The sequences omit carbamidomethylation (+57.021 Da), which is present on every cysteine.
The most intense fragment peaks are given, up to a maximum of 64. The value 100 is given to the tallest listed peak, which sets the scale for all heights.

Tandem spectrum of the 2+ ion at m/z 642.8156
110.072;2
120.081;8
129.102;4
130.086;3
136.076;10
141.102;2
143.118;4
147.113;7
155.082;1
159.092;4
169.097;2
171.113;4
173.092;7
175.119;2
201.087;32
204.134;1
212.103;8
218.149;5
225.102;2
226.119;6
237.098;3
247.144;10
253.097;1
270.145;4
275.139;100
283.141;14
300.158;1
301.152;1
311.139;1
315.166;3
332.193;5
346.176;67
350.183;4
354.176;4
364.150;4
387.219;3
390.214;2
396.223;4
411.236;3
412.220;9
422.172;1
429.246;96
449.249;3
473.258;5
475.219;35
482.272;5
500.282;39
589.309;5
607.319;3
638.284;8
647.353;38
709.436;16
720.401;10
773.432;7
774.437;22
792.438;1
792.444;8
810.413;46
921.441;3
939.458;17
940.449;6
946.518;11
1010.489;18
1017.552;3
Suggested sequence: [Formyl]-FVAEYFAPNAK
Certainty: highly likely
Not ruled out: none
Error: -1.5 ppm
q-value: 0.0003
Assigned peaks: 120.081 (immonium F) | 129.102 (y1-H2O) | 130.086 (y1-NH3) | 136.076 (immonium Y) | 141.102 (internal AP-CO) | 143.118 (internal VA-CO) | 147.113 (y1) | 169.097 (internal AP) | 171.113 (internal VA) | 173.092 (internal AE-CO) | 201.087 (internal AE) | 212.103 (internal PN) | 218.149 (y2) | 247.144 (a2) | 275.139 (b2) | 283.141 (internal APN) | 311.139 (internal YF) | 315.166 (y3-NH3) | 332.193 (y3) | 346.176 (b3) | 354.176 (internal APNA) | 364.150 (internal AEY) | 411.236 (y4-H2O) | 412.220 (y4-NH3) | 429.246 (y4) | 475.219 (b4) | 500.282 (y5) | 638.284 (b5) | 647.353 (y6) | 810.413 (y7) | 921.441 (y8-H2O) | 939.458 (y8) | 1010.489 (y9)

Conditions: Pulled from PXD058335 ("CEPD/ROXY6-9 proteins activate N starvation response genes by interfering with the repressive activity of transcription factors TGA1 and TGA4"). Organism of origin: Arabidopsis thaliana. Experimental condition: strain: Col-0; material: root; treatment: biotin 150 µM, 1 h; extract: streptavidin pull-down of biotinylated proteins. Proteolysis was carried out with trypsin. For these measurements the instrument was Q Exactive HF. Fragments with a clear isotope pattern were recalculated as singly charged ions.